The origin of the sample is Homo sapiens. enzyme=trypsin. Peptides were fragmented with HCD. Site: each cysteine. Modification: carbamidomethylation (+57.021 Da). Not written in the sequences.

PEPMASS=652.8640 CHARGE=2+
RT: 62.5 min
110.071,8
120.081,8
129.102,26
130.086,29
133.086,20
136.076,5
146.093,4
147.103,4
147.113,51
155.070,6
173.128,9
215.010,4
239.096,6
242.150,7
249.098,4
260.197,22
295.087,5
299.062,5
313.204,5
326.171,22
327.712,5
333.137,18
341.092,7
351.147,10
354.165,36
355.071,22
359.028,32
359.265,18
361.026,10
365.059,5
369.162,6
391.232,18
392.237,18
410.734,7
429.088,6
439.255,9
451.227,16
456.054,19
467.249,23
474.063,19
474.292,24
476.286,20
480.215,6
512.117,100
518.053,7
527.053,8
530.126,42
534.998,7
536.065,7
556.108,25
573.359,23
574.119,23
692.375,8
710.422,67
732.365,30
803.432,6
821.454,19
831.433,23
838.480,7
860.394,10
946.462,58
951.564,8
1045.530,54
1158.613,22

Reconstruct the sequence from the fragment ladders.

With m/z 652.8640 and charge 2+, the precursor has a neutral mass of 1303.713 Da.

The y series is read from the C-terminus and starts from water plus a proton (19.018):
y1 147.113: +128.095 = K
y2 260.197: +113.084 = L/I
y3 359.265: +99.068 = V
y4 474.292: +115.027 = D
y5 573.359: +99.067 = V
y6 710.422: +137.063 = H
y7 838.480: +128.058 = Q
y8 951.564: +113.084 = L/I
Final y -> MH+: 353.16 = a stretch that the mass alone does not identify

From a start of one proton (1.007), the b ions read from the N-terminal end:
b 354.165: +353.158 = a stretch that the mass alone does not identify
b 467.249: +113.084 = L/I
b 732.365: +265.116 = a gap (could be H + Q, in either order)
b 831.433: +99.068 = V
b 946.462: +115.029 = D
b 1045.530: +99.068 = V
b 1158.613: +113.083 = L/I
Going from the last b ion to the whole peptide (MH+ minus water): 128.10 = K

Putting the steps together: (353.158 Da)LQHVDVLK. This is not a full sequence. L is written for L/I.

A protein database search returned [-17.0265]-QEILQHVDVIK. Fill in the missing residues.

Gap 353.158 -> [-17.0265]-QEI (353.159)
Total: 1303.714 Da calculated, 1303.713 Da from the precursor.

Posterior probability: 0.99
Annotated peaks: 110.071 is imm. H | 129.102 is y1-H2O | 130.086 is y1-NH3 | 147.113 is y1 | 242.150 is LQ internal | 260.197 is y2 | 326.171 is a3 | 354.165 is b3 | 359.265 is y3 | 410.734 is y7-H2O(2+) | 439.255 is a4 | 451.227 is HVDV internal | 467.249 is b4 | 474.292 is y4 | 476.286 is y8(2+) | 573.359 is y5 | 710.422 is y6 | 732.365 is b6 | 821.454 is y7-NH3 | 831.433 is b7 | 838.480 is y7 | 946.462 is b8 | 951.564 is y8 | 1045.530 is b9 | 1158.613 is b10